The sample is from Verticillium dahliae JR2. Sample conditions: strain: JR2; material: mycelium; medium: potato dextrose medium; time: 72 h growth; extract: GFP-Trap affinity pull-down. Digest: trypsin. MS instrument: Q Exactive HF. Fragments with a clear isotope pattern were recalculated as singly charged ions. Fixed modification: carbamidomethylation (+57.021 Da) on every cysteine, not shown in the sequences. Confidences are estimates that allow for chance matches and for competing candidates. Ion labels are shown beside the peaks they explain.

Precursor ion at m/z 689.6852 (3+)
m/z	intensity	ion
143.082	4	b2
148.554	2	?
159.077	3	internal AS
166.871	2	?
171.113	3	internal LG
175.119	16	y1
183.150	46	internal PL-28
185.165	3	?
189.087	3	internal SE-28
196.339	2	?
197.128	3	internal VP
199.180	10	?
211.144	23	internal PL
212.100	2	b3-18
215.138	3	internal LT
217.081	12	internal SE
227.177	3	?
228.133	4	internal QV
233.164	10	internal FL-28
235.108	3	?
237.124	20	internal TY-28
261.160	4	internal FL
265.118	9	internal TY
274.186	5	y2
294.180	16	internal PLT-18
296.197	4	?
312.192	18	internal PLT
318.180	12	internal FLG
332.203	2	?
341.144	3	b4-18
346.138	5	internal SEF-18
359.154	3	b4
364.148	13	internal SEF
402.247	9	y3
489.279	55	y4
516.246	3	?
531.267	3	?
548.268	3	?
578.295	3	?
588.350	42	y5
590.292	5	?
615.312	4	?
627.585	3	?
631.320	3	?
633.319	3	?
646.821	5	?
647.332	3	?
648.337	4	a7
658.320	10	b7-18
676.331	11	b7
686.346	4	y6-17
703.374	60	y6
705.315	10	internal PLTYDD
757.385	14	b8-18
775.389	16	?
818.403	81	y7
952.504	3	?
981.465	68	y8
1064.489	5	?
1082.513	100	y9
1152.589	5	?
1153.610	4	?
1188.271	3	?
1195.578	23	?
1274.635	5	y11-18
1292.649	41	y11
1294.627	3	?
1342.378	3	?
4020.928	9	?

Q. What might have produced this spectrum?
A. AASEFLGVPLTYDDVSQVR, 0.99

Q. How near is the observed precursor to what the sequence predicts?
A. m/z (calc) = 689.6846; error = +0.8 ppm.

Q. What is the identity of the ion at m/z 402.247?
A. m/z 402.247 represents y3, namely the last 3 residues (QVR), charge 1+.